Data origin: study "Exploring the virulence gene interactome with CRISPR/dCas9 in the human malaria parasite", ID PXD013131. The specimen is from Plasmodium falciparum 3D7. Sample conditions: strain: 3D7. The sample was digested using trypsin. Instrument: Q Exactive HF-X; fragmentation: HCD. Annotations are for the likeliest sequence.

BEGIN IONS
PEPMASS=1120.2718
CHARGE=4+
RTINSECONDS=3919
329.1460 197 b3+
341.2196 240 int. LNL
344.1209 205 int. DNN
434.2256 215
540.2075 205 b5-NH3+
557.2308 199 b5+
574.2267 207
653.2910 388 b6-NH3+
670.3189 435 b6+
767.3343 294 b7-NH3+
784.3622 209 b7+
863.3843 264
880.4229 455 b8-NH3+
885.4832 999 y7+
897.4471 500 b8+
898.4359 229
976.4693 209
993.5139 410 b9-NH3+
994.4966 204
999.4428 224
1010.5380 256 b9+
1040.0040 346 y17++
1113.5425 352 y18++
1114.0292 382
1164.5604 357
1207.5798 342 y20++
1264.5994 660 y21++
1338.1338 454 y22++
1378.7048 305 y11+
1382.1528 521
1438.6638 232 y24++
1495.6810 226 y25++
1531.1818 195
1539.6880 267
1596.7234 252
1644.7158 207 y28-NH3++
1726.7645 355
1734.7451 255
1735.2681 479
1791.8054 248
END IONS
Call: NVDNNLNLLYNNSNNSFNSTFNQNQTDHENLPEQVREK
Est. probability: 90%
Alternative assignments: nothing close
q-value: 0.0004
Protein: Rhoptry protein (PF3D7_1229300, Q8I5C6)
Residues: 314-351
Taxon: Plasmodium falciparum
Order not shown by the fragments: N1-D3, Y10-S13, N15-S16, S19-T20, N22-D27, H28-L31, P32-K38